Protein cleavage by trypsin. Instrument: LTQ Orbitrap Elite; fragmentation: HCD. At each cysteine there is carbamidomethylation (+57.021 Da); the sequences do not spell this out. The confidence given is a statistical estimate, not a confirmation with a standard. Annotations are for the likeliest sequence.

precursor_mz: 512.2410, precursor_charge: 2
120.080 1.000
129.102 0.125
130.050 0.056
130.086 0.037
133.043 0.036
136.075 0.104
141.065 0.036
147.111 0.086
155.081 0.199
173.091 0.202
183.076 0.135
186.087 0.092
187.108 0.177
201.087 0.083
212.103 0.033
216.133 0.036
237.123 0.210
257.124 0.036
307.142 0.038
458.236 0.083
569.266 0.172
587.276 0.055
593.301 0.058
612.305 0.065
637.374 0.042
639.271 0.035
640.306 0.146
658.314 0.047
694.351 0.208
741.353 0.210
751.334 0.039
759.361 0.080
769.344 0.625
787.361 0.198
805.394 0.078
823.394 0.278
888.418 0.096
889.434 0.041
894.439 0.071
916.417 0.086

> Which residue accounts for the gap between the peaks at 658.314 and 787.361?
Difference 129.047, in line with glutamate (E) (residue mass 129.043).

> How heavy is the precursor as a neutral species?
Neutral mass = 2 × (m/z − 1.00728) = 1022.467 Da.

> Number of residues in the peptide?
Length: 9 residues.

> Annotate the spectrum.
{"Imm-F": 120.080, "a2": 173.091, "b2-H2O": 183.076, "b2": 201.087, "y2": 237.123, "int(AETR)": 458.236, "b5-H2O": 569.266, "b5": 587.276, "y5": 593.301, "b6-H2O": 640.306, "b6": 658.314, "y6": 694.351, "a7": 759.361, "b7-H2O": 769.344, "b7": 787.361, "y7": 823.394, "b8-H2O": 916.417}

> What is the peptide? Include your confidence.
EAETRAEFA
Probability correct: 0.99

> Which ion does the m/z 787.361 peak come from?
The ion at m/z 787.361 is b7, corresponding to the first 7 residues (EAETRAE), charge 1+.

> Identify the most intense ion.
Identity of m/z 120.080: Imm-F - the immonium ion of phenylalanine.